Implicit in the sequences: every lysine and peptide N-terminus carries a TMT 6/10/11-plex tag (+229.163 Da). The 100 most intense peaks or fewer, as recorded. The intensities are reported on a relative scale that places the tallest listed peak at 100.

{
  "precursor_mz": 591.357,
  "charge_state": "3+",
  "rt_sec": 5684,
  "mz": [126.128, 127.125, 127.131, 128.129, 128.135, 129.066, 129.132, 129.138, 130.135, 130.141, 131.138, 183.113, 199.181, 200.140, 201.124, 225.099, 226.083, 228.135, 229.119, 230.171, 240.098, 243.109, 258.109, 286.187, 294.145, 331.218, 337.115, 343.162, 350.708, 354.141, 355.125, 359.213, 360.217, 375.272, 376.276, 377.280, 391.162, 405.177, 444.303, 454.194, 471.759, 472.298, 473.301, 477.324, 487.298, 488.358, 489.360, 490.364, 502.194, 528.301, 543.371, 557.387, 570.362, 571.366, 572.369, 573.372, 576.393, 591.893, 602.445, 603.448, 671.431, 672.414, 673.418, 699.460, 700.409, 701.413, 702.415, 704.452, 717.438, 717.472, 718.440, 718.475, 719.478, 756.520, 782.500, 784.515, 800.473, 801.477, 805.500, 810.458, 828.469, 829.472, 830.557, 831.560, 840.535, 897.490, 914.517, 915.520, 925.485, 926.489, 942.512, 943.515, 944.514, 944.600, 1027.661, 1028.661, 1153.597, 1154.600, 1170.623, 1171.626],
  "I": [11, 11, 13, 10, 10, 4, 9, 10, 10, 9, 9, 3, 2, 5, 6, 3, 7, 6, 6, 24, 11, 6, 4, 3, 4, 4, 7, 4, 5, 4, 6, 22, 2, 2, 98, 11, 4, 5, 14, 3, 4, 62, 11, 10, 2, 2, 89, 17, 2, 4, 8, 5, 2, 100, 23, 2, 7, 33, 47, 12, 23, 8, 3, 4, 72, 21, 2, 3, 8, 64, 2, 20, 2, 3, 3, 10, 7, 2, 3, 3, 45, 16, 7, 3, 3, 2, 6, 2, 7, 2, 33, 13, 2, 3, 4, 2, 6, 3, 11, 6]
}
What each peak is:
126.128 reporter
127.125 reporter
127.131 reporter
128.129 reporter
128.135 reporter
129.132 reporter
129.138 reporter
130.135 reporter
130.141 reporter
131.138 reporter
200.140 int NL-CO
201.124 int VE-CO
228.135 int NL
229.119 int VE
230.171 whole tag
240.098 int EQ-H2O
243.109 int QN
258.109 int EQ
331.218 a1
343.162 int NLD
359.213 b1
360.217 b1+i
376.276 y1
377.280 y1+i
444.303 a2
472.298 b2
473.301 b2+i
489.360 y2
490.364 y2+i
543.371 a3
571.366 b3
572.369 b3+i
573.372 b3+2i
602.445 y3
603.448 y3+i
672.414 a4
673.418 a4+i
699.460 y4-H2O
700.409 b4
701.413 b4+i
702.415 b4+2i
717.472 y4
718.475 y4+i
719.478 y4+2i
800.473 a5
801.477 a5+i
810.458 b5-H2O
828.469 b5
829.472 b5+i
830.557 y5
831.560 y5+i
914.517 a6
915.520 a6+i
925.485 b6-NH3
926.489 b6-NH3+i
942.512 b6
943.515 b6+i
944.514 b6+2i
944.600 y6
1153.597 b8-NH3
1154.600 b8-NH3+i
1170.623 b8
1171.626 b8+i
Top hit: EIVEQNLDLLK (high, 99%)
Elemental formula: C74[13C]8H140N16[15N]2O24
Calculated monoisotopic mass: 1771.0497 Da
Intensity explained: 84%
Bonds covered: 10 of 10
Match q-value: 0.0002
Species: Drosophila melanogaster
Precursor neutral mass: 1771.049 Da
Order not shown by the fragments: none

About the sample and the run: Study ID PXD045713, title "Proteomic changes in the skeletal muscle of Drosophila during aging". Sample origin: Drosophila melanogaster. Recorded for this sample: run type: fraction series; strain: w1118; material: thorax (skeletal muscle), male; mixed conditions: age 1 week and 8 weeks; fraction: 15. Cleaved with trypsin. Fragmentation: HCD; instrument: Orbitrap Fusion.